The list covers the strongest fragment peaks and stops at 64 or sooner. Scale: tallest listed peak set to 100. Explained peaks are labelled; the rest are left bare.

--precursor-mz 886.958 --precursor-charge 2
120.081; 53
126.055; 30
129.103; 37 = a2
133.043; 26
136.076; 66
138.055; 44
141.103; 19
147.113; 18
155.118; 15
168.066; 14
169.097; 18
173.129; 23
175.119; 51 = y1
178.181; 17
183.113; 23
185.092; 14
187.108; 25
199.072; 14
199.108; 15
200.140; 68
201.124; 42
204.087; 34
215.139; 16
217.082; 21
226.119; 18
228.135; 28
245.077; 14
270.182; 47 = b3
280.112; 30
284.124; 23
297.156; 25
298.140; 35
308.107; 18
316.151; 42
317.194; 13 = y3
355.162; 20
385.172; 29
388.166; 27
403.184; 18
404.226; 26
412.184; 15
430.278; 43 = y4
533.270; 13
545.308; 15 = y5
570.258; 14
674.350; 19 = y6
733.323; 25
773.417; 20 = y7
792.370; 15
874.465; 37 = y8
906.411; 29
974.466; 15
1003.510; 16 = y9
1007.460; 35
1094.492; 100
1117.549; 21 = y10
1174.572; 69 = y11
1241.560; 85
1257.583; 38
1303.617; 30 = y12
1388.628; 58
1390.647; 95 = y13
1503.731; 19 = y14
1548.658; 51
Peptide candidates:
1. VGIISEGNETVEDIAAR [99%]
Modifications: none
Matched intensity: 27%
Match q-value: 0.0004
Measured neutral mass: 1771.901 Da
Cleavage: one end was not made by the enzyme
Residues the ladder does not order: V1-I3

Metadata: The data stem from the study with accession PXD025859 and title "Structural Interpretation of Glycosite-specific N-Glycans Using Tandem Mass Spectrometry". The study develops StrucGP, an algorithm for interpreting site-specific N-glycan structures on intact glycopeptides from tandem mass spectra. Intact glycopeptides from mouse brain, Drosophila cells and a mixture of four standard glycoproteins were analysed, using different combinations of desalting and enrichment columns and exoglycosidase digestions (sialidase, fucosidase, hexosaminidase, galactosidase) to validate the structure assignments. The proteins underwent trypsin digestion. Spectra were recorded on Orbitrap Fusion Lumos using HCD fragmentation.